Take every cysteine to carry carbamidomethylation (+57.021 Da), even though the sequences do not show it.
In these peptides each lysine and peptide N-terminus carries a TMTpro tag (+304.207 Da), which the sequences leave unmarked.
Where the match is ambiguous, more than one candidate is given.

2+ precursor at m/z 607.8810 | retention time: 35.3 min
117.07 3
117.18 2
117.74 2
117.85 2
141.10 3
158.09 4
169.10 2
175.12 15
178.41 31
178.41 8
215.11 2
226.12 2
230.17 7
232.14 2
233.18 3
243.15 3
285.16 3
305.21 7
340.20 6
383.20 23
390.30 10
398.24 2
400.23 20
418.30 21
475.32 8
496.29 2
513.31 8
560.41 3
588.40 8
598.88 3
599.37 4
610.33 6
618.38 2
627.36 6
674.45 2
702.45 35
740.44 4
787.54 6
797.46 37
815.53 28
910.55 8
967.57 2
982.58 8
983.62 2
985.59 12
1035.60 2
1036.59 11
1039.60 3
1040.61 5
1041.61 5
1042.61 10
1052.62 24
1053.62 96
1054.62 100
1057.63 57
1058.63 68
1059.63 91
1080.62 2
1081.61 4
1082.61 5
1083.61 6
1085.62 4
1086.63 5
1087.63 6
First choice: IGLNLPAGR, probability 85%; or LGLNLPAGR, probability 10%
Modifications: only the fixed ones; Formula: C48[13C]7H96N14[15N]2O14; Mass error: +0.6 ppm; Share of listed intensity explained: 31%; Bonds covered: 7 of 8; Precursor neutral mass: 1213.747 Da
Assignments for the leading candidate: 175.12 = y1; 232.14 = y2; 400.23 = y4; 513.31 = y5; 627.36 = y6; 740.44 = y7; 797.46 = y8; 418.30 = b1; 475.32 = b2; 588.40 = b3; 702.45 = b4; 815.53 = b5; 983.62 = b7; 158.09 = y1-NH3; 215.11 = y2-NH3; 383.20 = y4-NH3; 496.29 = y5-NH3; 610.33 = y6-NH3; 390.30 = a1; 560.41 = a3; 674.45 = a4; 787.54 = a5; 598.88 = p-H2O++; 599.37 = p-NH3++; 226.12 = internal PAG; 285.16 = internal GLN; 398.24 = internal GLNL; 305.21 = tag ion

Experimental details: Organism: Homo sapiens. Proteins were cut into peptides with trypsin. Acquisition: HCD on Orbitrap Fusion Lumos.